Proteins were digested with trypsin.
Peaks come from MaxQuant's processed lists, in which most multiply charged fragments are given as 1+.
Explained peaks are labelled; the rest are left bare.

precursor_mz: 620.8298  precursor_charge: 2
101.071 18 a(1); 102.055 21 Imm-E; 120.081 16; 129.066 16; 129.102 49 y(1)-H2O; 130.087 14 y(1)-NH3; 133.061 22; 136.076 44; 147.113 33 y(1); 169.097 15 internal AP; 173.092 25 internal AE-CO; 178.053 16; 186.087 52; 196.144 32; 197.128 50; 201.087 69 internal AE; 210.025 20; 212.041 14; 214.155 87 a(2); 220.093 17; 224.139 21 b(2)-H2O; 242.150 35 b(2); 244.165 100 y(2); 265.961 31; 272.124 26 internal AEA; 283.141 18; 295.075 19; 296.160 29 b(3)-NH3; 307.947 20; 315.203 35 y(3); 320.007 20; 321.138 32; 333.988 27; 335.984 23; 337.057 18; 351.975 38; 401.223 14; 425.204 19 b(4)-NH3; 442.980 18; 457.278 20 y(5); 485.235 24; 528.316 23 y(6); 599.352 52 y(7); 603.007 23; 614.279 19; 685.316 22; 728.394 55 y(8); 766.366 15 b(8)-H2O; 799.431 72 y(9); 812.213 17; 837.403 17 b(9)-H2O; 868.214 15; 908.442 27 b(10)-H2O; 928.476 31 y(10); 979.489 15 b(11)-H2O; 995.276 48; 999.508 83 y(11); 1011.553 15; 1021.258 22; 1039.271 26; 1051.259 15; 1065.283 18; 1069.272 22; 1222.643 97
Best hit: QLAEAEAAAAAPK
Certainty: very strong
Theoretical neutral mass: 1239.6459 Da | Mass error: -0.7 ppm | Bond coverage: 10 of 12 | Neutral mass: 1239.645 Da